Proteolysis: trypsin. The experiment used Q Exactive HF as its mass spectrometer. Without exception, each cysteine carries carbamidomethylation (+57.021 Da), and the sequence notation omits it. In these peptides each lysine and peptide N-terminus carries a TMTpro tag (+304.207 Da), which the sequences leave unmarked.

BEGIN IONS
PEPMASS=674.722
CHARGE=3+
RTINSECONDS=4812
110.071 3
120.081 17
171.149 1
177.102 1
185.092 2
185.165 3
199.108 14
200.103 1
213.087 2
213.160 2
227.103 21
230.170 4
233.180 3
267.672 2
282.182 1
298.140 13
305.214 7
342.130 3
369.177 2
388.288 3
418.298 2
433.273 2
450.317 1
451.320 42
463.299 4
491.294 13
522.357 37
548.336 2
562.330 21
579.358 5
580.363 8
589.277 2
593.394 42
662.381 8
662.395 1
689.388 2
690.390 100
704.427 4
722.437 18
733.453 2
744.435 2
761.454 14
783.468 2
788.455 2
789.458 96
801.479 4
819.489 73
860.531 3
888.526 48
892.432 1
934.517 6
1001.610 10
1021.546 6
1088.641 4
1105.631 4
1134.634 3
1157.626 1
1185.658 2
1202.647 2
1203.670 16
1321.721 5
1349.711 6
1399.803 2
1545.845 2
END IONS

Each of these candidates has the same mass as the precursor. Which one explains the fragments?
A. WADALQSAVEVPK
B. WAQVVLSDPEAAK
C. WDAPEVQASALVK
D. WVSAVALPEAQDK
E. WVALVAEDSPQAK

Answer: B
Matched ions (b and y): 3 for A, 16 for B, 2 for C, 2 for D and 3 for E.

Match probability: 99%
Peak labels: y1 at 451.320 | y2 at 522.357 | y3 at 593.394 | y4 at 722.437 | y5 at 819.489 | y6 at 934.517 | y7 at 1021.546 | y8 at 1134.634 | b1 at 491.294 | b2 at 562.330 | b3 at 690.390 | b4 at 789.458 | b5 at 888.526 | b6 at 1001.610 | b7 at 1088.641 | b8 at 1203.670 | y4-H2O at 704.427 | y5-H2O at 801.479 | b8-H2O at 1185.658 | a1 at 463.299 | a3 at 662.395 | a5 at 860.531 | internal-DP-CO at 185.092 | internal-VL-CO at 185.165 | internal-PE-CO at 199.108 | internal-AQ at 200.103 | internal-DP at 213.087 | internal-VL at 213.160 | internal-PE at 227.103 | internal-PEA at 298.140 | internal-DPE at 342.130 | internal-PEAA at 369.177 | tag ion at 305.214